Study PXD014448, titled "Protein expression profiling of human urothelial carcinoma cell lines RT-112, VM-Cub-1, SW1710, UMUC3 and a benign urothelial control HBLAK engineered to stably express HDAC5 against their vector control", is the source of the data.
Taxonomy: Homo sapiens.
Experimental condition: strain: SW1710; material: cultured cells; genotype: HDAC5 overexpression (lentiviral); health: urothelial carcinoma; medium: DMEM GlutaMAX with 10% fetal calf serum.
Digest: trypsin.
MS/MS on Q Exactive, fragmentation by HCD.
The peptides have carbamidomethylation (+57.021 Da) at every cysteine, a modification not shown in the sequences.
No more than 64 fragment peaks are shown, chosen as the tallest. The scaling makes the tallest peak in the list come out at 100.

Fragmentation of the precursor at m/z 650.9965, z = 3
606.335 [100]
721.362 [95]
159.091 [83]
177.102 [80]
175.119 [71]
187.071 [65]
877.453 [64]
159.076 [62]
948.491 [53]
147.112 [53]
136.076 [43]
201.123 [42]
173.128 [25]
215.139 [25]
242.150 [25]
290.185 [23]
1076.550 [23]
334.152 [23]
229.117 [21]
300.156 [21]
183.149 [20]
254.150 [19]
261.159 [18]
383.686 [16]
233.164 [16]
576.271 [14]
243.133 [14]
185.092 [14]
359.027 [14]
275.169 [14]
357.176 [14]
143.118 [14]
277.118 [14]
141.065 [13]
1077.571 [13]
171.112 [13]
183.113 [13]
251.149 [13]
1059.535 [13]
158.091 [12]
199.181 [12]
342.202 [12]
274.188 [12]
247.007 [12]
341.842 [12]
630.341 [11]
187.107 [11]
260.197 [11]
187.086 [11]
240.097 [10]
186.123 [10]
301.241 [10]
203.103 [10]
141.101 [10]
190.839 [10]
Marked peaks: 175.119 (y1), 274.188 (y2), 606.335 (y5), 721.362 (y6), 877.453 (y8), 948.491 (y9), 1076.550 (y10), 187.071 (b2), 300.156 (b3), 576.271 (b5), 158.091 (y1-NH3), 159.076 (a2), 215.139 (internal-LE-CO), 242.150 (internal-LQ), 243.133 (internal-LE), 277.118 (internal-EF), 334.152 (internal-FW), 159.091 (imm W)
Sequence: DALEFWLQAGVDGFQVR
ID confidence: confident
Mods: none; Precursor mass error: +2.1 ppm; Cleavages seen: 10 of 16; Organism: Homo sapiens; Stretches of unproven order: D1-A2, E4-F5, W6-L7, G10-V11, G13-Q15